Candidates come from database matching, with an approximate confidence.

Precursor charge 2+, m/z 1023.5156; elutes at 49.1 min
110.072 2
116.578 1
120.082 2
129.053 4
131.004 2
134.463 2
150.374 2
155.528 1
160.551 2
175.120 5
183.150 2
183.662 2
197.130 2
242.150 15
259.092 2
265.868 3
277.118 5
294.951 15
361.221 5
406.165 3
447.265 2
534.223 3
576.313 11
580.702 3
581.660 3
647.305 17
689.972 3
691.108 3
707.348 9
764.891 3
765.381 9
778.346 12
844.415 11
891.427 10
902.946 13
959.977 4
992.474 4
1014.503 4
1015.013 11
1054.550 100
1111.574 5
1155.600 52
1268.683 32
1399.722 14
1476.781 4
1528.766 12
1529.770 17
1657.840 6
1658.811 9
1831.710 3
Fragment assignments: [(1054.550, "y9"), (1155.600, "y10"), (1268.683, "y11"), (647.305, "b6"), (1529.770, "y13 M+1"), (242.150, "b3"), (1399.722, "y12"), (902.946, "y15++"), (778.346, "b7"), (1528.766, "y13"), (844.415, "y7"), (1015.013, "parent-NH3++"), (576.313, "y5"), (891.427, "b8"), (707.348, "y6"), (361.221, "y3"), (277.118, "int(FE)"), (175.120, "y1"), (992.474, "b9"), (1014.503, "parent-H2O++"), (406.165, "int(FEE)"), (764.891, "y13++"), (259.092, "int(EE)"), (120.082, "F immonium"), (110.072, "H immonium")]
Peptide candidates:
1) GAIFEEMLTPLHMSQSVR: 99%
Molecular formula: C89H144N24O27S2
Mass error: +4.5 ppm
Intensity explained: 80%
Bonds covered: 11 of 17
Source protein: BTB/POZ domain-containing protein KCTD9 (KCTD9, Q7L273)
Order not shown by the fragments: G1-I3, F4-E5, P10-L11, S14-Q15, S16-V17

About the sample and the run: Species sampled: Homo sapiens. The proteins had been digested by trypsin. The spectra were recorded with HCD fragmentation.